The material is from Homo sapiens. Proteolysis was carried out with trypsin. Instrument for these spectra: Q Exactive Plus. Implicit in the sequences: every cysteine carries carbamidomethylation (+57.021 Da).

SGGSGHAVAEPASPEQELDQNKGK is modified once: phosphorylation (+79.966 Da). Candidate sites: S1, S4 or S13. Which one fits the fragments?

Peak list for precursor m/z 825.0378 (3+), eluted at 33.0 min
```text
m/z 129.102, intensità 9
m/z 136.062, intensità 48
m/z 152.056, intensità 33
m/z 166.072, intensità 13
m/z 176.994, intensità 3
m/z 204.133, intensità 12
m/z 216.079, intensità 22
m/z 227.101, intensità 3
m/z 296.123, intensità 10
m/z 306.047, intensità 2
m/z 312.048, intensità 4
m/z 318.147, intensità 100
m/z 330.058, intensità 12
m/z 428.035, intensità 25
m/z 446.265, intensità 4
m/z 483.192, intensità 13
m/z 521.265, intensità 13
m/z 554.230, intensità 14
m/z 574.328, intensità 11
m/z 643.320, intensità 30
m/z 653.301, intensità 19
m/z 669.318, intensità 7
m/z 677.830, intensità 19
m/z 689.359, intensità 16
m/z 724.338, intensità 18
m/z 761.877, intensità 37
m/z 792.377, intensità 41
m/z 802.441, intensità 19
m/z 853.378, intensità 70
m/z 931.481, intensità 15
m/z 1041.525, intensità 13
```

Ion(s) b8 at 653.301, b9 at 724.338 and b10 at 853.378: match for S13, no match for S4. Placement on S13 fits b8 at 653.301, b9 at 724.338 and b10 at 853.378; placement on S1 does not. The peptide is SGGSGHAVAEPAS(ph)PEQELDQNKGK, with the modification on S13.

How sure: 99%
Labelled peaks: 129.102: y1-H2O | 204.133: y2 | 227.101: int EP | 318.147: b8-H2O 2+ | 446.265: y4 | 483.192: b6 | 521.265: y9-H2O 2+ | 554.230: b7 | 574.328: y5 | 643.320: y11 2+ | 653.301: b8 | 677.830: y12-H3PO4 2+ | 689.359: y6 | 724.338: b9 | 761.877: y14-H3PO4 2+ | 792.377: prec-H3PO4 3+ | 802.441: y7 | 853.378: b10 | 931.481: y8 | 1041.525: y9-H2O